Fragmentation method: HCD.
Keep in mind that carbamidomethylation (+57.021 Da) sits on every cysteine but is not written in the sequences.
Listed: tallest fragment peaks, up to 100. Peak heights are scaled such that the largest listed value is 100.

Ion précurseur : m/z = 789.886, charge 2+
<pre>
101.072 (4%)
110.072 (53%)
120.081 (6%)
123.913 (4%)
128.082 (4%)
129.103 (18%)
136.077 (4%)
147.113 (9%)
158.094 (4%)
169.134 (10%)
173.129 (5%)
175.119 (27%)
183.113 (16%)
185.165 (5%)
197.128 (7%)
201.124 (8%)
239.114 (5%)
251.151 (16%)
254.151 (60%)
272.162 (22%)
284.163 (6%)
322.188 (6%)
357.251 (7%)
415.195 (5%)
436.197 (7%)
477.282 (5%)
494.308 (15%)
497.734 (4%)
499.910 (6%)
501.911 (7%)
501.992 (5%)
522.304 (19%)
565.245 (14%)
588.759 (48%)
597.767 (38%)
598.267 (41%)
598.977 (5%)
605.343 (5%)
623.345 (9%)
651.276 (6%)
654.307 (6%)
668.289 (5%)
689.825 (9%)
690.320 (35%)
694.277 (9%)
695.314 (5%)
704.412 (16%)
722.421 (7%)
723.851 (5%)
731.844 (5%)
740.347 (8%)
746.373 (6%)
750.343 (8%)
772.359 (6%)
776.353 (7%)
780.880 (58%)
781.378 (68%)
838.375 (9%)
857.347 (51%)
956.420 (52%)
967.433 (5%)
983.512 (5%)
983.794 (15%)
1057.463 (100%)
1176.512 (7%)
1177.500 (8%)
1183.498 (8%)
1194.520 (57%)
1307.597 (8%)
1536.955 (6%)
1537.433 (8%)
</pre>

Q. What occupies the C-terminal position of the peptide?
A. It is arginine (R).

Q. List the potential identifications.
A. VTALHTVYEETCR - near certain

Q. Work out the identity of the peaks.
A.
175.119 → y1
436.197 → y3
565.245 → y4
694.277 → y5
857.347 → y6
956.420 → y7
1057.463 → y8
1194.520 → y9
597.767 → y9++
1307.597 → y10
654.307 → y10++
689.825 → y11++
740.347 → y12++
201.124 → b2
272.162 → b3
522.304 → b5
623.345 → b6
722.421 → b7
158.094 → y1-NH3
1176.512 → y9-H2O
1177.500 → y9-NH3
588.759 → y9-H2O++
731.844 → y12-NH3++
183.113 → b2-H2O
254.151 → b3-H2O
605.343 → b6-H2O
704.412 → b7-H2O
173.129 → a2
494.308 → a5
780.880 → prec-H2O++
781.378 → prec-NH3++
239.114 → HT internal
251.151 → LH internal
322.188 → ALH internal
110.072 → H immonium
136.077 → Y immonium
598.267 → y9++ isotope

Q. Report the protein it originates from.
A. Formimidoyltransferase-cyclodeaminase (FTCD, O95954), residues 243 to 255.